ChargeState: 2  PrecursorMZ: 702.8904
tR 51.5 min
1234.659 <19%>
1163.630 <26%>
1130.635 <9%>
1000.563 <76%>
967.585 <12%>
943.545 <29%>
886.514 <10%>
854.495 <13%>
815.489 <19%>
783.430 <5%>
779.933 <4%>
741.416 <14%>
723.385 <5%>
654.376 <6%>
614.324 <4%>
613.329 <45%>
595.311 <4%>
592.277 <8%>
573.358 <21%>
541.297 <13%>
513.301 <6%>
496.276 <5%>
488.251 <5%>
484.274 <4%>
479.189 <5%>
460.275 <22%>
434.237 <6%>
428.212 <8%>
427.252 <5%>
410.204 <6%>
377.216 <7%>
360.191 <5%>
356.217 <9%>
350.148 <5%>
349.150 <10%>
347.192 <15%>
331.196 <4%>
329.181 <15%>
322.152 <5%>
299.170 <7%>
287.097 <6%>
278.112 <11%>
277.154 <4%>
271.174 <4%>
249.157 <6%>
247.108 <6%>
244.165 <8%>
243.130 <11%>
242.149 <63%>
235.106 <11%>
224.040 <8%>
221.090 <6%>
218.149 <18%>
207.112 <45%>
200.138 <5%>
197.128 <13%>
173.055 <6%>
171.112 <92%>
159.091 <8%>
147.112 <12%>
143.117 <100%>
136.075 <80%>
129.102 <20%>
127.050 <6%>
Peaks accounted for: 147.112: y1 +K, 218.149: y2 +A, 347.192: y3 +E, 460.275: y4 +L, 573.358: y5 +L, 815.489: y7 +LE, 886.514: y8 +A, 943.545: y9 +G, 1000.563: y10 +G, 1163.630: y11 +Y, 1234.659: y12 +A, 171.112: b2 +GI, 242.149: b3 +A, 129.102: y1-H2O, 200.138: y2-H2O, 329.181: y3-H2O, 143.117: a2, 207.112: AY-CO internal, 221.090: YG internal, 235.106: AY internal, 278.112: YGG internal, 299.170: GGAL internal, 349.150: AYGG internal, 356.217: LEL internal, 427.252: ALEL internal, 136.075: imm. Y
Sequence: GIAYGGALELLEAK - 0.99
Modified residues: none; Molecular formula: C64H105N15O20; Precursor error: +0.2 ppm; Backbone bonds with an ion: 11 of 13; Precursor neutral mass: 1403.766 Da

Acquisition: Digestion: trypsin. The instrument in this experiment was Q Exactive HF.